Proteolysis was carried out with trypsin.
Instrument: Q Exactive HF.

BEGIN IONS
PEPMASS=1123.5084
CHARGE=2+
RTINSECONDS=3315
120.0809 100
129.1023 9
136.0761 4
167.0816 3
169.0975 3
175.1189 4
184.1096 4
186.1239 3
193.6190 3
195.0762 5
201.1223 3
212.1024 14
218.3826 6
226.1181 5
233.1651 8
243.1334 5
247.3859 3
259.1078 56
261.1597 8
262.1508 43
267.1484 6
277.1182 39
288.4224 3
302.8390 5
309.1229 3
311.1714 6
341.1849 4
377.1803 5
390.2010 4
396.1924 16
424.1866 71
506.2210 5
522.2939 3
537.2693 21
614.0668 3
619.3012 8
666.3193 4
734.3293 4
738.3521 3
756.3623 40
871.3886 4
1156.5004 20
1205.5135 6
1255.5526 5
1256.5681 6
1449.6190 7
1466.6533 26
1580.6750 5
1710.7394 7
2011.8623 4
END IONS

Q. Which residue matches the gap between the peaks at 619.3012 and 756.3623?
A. The distance between the peaks is 137.0611, which fits the residue mass of histidine (H), 137.0589.

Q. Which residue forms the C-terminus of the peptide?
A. Arginine, R.

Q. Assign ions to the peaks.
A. y1 +R at 175.12; y2 +S at 262.15; y3 +D at 377.18; y4 +E at 506.22; y5 +L at 619.30; y6 +H at 756.36; y7 +D at 871.39; y10 +GNN at 1156.50; y11 +V at 1255.55; y13 +PN at 1466.65; b2 +[Acetyl]-SF at 277.12; b3 +F at 424.19; b4 +I at 537.27; b5 +E at 666.32; y6-18 at 738.35; y13-17 at 1449.62; b2-18 at 259.11; a3 at 396.19; int(NP-28) at 184.11; int(NP) at 212.10; int(FI-28) at 233.17; int(IE) at 243.13; int(FI) at 261.16; int(PNV) at 311.17; int(FIE) at 390.20; immonium F at 120.08

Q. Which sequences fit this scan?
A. [Acetyl]-SFFIENPNVGNNDHLEDSR (very strong)

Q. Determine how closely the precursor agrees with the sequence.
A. We calculate m/z 1123.5091, so the error is -0.6 ppm.